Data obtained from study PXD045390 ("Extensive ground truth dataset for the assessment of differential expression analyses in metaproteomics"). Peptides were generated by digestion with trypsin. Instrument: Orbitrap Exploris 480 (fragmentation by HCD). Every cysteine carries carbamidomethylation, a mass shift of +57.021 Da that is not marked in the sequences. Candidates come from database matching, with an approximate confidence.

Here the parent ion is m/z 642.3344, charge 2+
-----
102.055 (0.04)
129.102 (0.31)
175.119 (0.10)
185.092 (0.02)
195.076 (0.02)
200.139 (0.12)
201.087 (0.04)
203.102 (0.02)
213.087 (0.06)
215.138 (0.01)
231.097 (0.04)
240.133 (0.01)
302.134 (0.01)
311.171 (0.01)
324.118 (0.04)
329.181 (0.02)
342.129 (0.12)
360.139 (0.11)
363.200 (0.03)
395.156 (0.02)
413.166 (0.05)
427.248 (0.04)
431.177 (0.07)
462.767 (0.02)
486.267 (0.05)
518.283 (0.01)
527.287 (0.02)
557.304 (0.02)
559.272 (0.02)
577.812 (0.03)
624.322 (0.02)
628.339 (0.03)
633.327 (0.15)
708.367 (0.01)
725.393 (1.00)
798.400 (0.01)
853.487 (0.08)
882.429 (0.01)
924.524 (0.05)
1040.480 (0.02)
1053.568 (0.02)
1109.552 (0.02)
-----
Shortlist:
#1 ETEAKPAAPVDR	0.99
PTMs: none | Elemental formula: C54H90N16O20 | Calculated monoisotopic mass: 1282.6517 Da | Cleavages seen: 9 of 11 | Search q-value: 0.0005 | Source protein: Small heat shock protein (hspF, Q1MI33) | Protein's organism: Rhizobium johnstonii | Precursor neutral mass: 1282.654 Da | Stretches of unproven order: P9-D11
Assignments: a1 at 102.055, y1 at 175.119, int AK at 200.139, int EA at 201.087, a2 at 203.102, b2-H2O at 213.087, b2 at 231.097, int PAA at 240.133, int TEA at 302.134, int EAK-H2O at 311.171, int EAK at 329.181, b3-H2O at 342.129, b3 at 360.139, y7²⁺ at 363.200, b4-H2O at 413.166, y8²⁺ at 427.248, b4 at 431.177, y9²⁺ at 462.767, y4 at 486.267, y10-H2O²⁺ at 518.283, y10²⁺ at 527.287, y5 at 557.304, b5 at 559.272, y11²⁺ at 577.812, y6 at 628.339, parent-H2O²⁺ at 633.327, y7-NH3 at 708.367, y7 at 725.393, b8 at 798.400, y8 at 853.487, y9 at 924.524, y10 at 1053.568, b11 at 1109.552